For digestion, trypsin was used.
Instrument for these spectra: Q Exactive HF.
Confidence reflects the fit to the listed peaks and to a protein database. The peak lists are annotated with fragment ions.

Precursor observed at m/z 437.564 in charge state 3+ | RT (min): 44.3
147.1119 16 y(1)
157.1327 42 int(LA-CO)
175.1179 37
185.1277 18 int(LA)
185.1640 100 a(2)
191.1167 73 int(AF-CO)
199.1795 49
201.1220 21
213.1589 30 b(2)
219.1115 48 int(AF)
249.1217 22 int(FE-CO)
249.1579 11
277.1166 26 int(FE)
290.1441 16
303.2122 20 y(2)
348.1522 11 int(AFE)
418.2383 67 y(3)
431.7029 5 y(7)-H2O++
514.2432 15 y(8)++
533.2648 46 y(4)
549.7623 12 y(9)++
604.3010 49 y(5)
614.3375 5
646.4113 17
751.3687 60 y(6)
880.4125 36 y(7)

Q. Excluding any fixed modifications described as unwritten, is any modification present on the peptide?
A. Yes. To report: deamidation on N8 and deamidation on N9.

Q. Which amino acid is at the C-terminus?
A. The residue is lysine (K).

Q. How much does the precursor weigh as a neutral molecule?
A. 1309.670 Da, from (m/z − 1.00728) × 3.

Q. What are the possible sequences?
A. VLAFEFAN(+0.98)N(+0.98)RK (very strong)

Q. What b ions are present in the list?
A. b2.

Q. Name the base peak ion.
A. m/z 185.1640 is identified as a(2), representing the first 2 residues (VL), charge 1+, minus CO.

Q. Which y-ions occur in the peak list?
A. y1, y2, y3, y4, y5, y6, y7, y8 and y9.